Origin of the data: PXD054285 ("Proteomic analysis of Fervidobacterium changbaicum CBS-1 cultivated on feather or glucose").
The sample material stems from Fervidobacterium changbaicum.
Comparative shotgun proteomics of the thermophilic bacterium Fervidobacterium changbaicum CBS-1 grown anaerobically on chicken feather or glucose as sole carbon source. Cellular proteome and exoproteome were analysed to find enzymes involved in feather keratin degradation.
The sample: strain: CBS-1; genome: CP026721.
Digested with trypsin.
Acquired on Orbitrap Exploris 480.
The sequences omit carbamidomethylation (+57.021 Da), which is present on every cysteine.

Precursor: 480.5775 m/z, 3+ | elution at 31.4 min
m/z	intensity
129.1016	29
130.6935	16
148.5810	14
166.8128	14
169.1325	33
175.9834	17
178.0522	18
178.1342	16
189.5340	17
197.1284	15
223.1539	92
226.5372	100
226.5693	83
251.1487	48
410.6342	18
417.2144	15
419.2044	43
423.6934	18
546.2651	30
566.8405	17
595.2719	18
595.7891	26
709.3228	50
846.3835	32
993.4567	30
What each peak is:
y4: 417.2144
y5: 546.2651
y6: 709.3228
y7: 846.3835
y7^2: 423.6934
y8: 993.4567
b2: 251.1487
a2: 223.1539
Peptide candidates:
1. HIPVFHYEAGNR [0.99]
Formula: C66H94N20O17; Error: +0.1 ppm; Explained intensity: 39%; Bonds covered: 6 of 11; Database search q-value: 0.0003; Observed mass: 1438.711 Da; Order not shown by the fragments: H1-I2, P3-V4, A9-R12